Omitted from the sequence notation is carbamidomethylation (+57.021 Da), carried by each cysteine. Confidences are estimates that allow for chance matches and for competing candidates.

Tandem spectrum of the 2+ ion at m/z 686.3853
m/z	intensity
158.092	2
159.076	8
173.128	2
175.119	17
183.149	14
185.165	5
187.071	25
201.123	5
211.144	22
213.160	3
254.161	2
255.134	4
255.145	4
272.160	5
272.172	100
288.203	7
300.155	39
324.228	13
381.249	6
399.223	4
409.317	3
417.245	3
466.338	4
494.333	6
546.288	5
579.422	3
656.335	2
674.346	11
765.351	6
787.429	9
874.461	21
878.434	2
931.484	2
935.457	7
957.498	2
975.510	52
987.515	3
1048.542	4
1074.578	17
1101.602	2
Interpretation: IPLLGLGTYGDPR (confidence 0.50) / IPLIGLGTYGDPR (confidence 0.50)
Mass alone cannot separate the I and L versions.
Fragment annotation (best match):
y1 175.119
y2 272.172
y7 765.351
y8 878.434
y9 935.457
y10 1048.542
b2 211.144
b3 324.228
b5 494.333
y1-NH3 158.092
y2-H2O 254.161
y2-NH3 255.145
a2 183.149
a5 466.338
int(GT) 159.076
int(LGT) 272.160
int(PLLG) 381.249

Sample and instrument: The specimen is from Dicentrarchus labrax. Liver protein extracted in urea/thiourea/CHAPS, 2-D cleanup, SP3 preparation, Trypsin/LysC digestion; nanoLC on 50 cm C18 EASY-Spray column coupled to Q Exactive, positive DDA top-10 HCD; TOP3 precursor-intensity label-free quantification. Sample conditions: material: liver; time: 85 days of feeding. The digesting enzyme was trypsin. Instrument: Q Exactive.